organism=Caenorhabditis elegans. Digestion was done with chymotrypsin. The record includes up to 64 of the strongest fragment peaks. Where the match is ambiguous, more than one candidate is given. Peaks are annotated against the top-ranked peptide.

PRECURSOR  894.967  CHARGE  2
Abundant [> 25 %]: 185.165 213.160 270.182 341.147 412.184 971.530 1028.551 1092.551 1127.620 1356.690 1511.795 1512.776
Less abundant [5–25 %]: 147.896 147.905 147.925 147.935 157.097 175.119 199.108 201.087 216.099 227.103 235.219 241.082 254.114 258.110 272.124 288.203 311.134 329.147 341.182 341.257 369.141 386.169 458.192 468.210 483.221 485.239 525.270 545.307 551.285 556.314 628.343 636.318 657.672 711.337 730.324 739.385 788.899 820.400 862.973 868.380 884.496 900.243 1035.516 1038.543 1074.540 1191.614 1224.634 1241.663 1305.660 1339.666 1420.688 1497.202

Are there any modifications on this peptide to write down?
Yes. Reportable: oxidation on M12.

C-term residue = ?
Arginine, written R.

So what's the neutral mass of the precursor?
1787.919 Da, from (m/z − 1.00728) × 2.

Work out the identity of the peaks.
175.119	y1 +R
288.203	y2 +I
545.307	y4 +QE
820.400	y6 +QM[+15.9949]
1092.551	y9 +GSK
1191.614	y10 +V
1305.660	y11 +N
1420.688	y12 +D
788.899	y14²⁺ +GV
213.160	b2 +LV
270.182	b3 +G
628.343	y5-CH4SO
884.496	y7-CH4SO
971.530	y8-CH4SO
1028.551	y9-CH4SO
1074.540	y9-H2O
1127.620	y10-CH4SO
1241.663	y11-CH4SO
1356.690	y12-CH4SO
1512.776	y14-CH4SO
185.165	a2
862.973	precursor-CH4SO²⁺
272.124	internal GVD
329.147	internal VDN
386.169	internal GVDN

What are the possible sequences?
LVGVDNVGSKQM[+15.9949]QEIR
Probability: 99%
Could also be: none found

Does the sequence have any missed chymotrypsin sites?
The missed-cleavage count is 1, with no cut after L1.

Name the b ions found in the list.
b2 and b3.

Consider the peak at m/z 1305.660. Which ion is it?
m/z 1305.660, ion y11, the last 11 residues (NVGSKQMQEIR), charge 1+.

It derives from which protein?
Large ribosomal subunit protein uL10 (rplp-0, Q93572), residues 29 to 44.